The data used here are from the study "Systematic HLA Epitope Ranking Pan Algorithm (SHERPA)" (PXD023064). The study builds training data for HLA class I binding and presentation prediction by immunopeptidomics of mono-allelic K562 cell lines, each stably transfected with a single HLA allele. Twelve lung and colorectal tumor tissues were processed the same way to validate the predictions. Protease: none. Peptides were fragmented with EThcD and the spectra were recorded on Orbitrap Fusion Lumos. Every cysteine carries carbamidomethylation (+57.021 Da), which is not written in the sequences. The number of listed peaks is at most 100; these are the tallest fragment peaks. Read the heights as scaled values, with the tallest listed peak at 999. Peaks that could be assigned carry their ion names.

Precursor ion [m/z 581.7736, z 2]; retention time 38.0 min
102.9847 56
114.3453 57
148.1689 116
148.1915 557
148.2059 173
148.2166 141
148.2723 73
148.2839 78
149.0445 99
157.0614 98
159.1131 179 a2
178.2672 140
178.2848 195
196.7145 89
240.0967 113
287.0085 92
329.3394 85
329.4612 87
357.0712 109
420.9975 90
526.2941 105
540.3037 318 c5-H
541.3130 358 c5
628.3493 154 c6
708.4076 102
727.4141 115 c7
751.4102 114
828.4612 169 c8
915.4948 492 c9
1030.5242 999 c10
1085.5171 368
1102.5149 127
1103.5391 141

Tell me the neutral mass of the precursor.
Multiplying (m/z − 1.00728) by 2 gives a neutral mass of 1161.533 Da.

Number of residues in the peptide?
11 residues in total.

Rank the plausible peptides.
SVISHSVTSDM (99%)

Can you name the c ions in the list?
c5, c6, c7, c8, c9 and c10.

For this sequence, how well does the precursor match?
m/z (calc) = 581.7741; error = -0.8 ppm.

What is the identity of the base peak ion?
m/z 1030.5242 is identified as c10, representing the first 10 residues (SVISHSVTSD), charge 1+.

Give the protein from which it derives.
ADP-ribosylation factor GTPase-activating protein 3 (ARFGAP3, Q9NP61), residues 314 to 324.